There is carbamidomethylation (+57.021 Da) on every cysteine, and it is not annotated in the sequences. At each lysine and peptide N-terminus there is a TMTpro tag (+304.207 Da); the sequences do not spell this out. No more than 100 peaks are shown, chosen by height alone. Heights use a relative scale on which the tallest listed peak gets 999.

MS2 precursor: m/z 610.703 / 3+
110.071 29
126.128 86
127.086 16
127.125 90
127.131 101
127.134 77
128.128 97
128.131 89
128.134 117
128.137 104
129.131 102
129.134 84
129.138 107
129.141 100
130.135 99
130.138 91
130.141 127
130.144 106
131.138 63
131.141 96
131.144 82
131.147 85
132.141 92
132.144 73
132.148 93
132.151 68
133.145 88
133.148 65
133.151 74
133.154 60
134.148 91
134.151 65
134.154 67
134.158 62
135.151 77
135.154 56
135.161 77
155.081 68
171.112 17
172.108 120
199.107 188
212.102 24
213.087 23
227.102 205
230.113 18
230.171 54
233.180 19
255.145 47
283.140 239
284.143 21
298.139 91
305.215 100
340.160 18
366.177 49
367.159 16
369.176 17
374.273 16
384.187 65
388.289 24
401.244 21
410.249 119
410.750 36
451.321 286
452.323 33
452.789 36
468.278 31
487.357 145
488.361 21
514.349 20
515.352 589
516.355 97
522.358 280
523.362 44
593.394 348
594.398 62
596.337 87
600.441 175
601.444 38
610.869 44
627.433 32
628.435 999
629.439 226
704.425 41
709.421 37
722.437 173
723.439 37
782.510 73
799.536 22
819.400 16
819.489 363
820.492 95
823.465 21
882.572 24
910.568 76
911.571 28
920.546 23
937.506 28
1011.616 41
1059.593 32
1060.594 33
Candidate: PLLPGQTPEAAK
Probability: 99%
Modifications: only the fixed ones
Chemical formula: C71[13C]14H142N16[15N]4O23
Calculated monoisotopic mass: 1829.0908 Da
Intensity explained: 91%
Protein: Protein NDRG2 (NDRG2, Q9UN36)
Species: Homo sapiens
Neutral mass: 1829.087 Da
Marked peaks:
| m/z | ion |
|---|---|
| 126.128 | reporter ion |
| 127.086 | int PG-CO |
| 127.125 | reporter ion |
| 127.131 | reporter ion |
| 127.134 | reporter ion |
| 128.128 | reporter ion |
| 128.131 | reporter ion |
| 128.134 | reporter ion |
| 128.137 | reporter ion |
| 129.131 | reporter ion |
| 129.134 | reporter ion |
| 129.138 | reporter ion |
| 129.141 | reporter ion |
| 130.135 | reporter ion |
| 130.138 | reporter ion |
| 130.141 | reporter ion |
| 130.144 | reporter ion |
| 131.138 | reporter ion |
| 131.141 | reporter ion |
| 131.144 | reporter ion |
| 131.147 | reporter ion |
| 132.141 | reporter ion |
| 132.144 | reporter ion |
| 132.148 | reporter ion |
| 132.151 | reporter ion |
| 133.145 | reporter ion |
| 133.148 | reporter ion |
| 133.151 | reporter ion |
| 133.154 | reporter ion |
| 134.148 | reporter ion |
| 134.151 | reporter ion |
| 134.154 | reporter ion |
| 134.158 | reporter ion |
| 135.151 | reporter ion |
| 135.154 | reporter ion |
| 135.161 | reporter ion |
| 155.081 | int PG |
| 171.112 | int TP-CO |
| 199.107 | int TP |
| 212.102 | int QT-H2O |
| 227.102 | int PE |
| 230.113 | int QT |
| 283.140 | int PGQ |
| 284.143 | int PGQ M+1 |
| 298.139 | int PEA |
| 305.215 | intact tag |
| 369.176 | int PEAA |
| 374.273 | a1 |
| 384.187 | int PGQT |
| 401.244 | y5-H2O++ |
| 410.249 | y5++ |
| 410.750 | y5++ M+1 |
| 451.321 | y1 |
| 452.323 | y1 M+1 |
| 487.357 | a2 |
| 488.361 | a2 M+1 |
| 515.352 | b2 |
| 516.355 | b2 M+1 |
| 522.358 | y2 |
| 523.362 | y2 M+1 |
| 593.394 | y3 |
| 594.398 | y3 M+1 |
| 600.441 | a3 |
| 601.444 | a3 M+1 |
| 628.435 | b3 |
| 629.439 | b3 M+1 |
| 704.425 | y4-H2O |
| 722.437 | y4 |
| 723.439 | y4 M+1 |
| 782.510 | b5 |
| 819.489 | y5 |
| 820.492 | y5 M+1 |
| 882.572 | a6 |
| 910.568 | b6 |
| 911.571 | b6 M+1 |
| 920.546 | y6 |
| 1011.616 | b7 |

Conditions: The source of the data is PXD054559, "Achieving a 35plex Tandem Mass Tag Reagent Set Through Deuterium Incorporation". The sample originates from Homo sapiens. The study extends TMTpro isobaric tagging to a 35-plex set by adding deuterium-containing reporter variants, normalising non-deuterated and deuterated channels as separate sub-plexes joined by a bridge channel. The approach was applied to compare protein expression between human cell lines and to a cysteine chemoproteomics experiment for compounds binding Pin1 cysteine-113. Digest: trypsin. Fragmentation used: HCD.